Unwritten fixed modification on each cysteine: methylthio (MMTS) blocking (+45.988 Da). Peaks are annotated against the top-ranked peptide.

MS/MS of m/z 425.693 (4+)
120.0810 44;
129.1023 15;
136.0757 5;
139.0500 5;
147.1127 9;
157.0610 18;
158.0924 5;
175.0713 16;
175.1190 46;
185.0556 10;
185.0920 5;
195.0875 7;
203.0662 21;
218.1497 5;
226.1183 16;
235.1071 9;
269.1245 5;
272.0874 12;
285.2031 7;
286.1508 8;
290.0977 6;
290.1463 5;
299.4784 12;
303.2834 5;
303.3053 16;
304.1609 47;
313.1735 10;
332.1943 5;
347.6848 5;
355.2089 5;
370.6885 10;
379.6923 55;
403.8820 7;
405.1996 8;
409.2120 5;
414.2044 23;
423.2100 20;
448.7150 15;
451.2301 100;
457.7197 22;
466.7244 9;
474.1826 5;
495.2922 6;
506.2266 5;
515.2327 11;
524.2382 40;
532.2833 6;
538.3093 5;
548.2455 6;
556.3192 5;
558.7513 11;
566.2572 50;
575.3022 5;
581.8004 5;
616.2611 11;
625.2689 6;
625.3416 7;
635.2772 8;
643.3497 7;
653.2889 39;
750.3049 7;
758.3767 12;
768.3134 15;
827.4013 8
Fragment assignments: 175.1190 -> y1, 304.1609 -> y2, 451.2301 -> y3, 226.1183 -> y3²⁺, 566.2572 -> y4, 653.2889 -> y5, 768.3134 -> y6, 285.2031 -> b2, 556.3192 -> b5, 643.3497 -> b6, 758.3767 -> b7, 379.6923 -> b7²⁺, 423.2100 -> b8²⁺, 466.7244 -> b9²⁺, 524.2382 -> b10²⁺, 625.2689 -> b12²⁺, 158.0924 -> y1-NH3, 286.1508 -> y2-H2O, 548.2455 -> y4-H2O, 635.2772 -> y5-H2O, 750.3049 -> y6-H2O, 538.3093 -> b5-H2O, 625.3416 -> b6-H2O, 313.1735 -> b6-H2O²⁺, 370.6885 -> b7-H2O²⁺, 827.4013 -> b8-H2O, 414.2044 -> b8-H2O²⁺, 457.7197 -> b9-H2O²⁺, 515.2327 -> b10-H2O²⁺, 558.7513 -> b11-H2O²⁺, 616.2611 -> b12-H2O²⁺, 157.0610 -> SS-H2O internal, 175.0713 -> SS internal, 185.0556 -> SD-H2O internal, 185.0920 -> PS internal, 203.0662 -> SD internal, 272.0874 -> SSD-H2O internal, 290.0977 -> SSD internal, 474.1826 -> PSSSD internal, 120.0810 -> imm F
Peptide: RKPSSSDSSDSDFER [99%]
Mods: none | Theoretical neutral mass: 1698.7445 Da | Explained intensity: 81% | Neutral mass: 1698.743 Da

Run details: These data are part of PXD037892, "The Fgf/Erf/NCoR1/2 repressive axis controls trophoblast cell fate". The sample was taken from Mus musculus. Recorded for this sample: strain: TSGFP trophoblast stem cell line; material: trophoblast stem cells; genotype: Tbl1x-3xFlag overexpression; treatment: PD0325901; dose: 3 µM; extract: anti-FLAG co-immunoprecipitation of nuclear extract, on-bead digest; method: Q Exactive HF. The protease here was trypsin. Precursors were fragmented using HCD.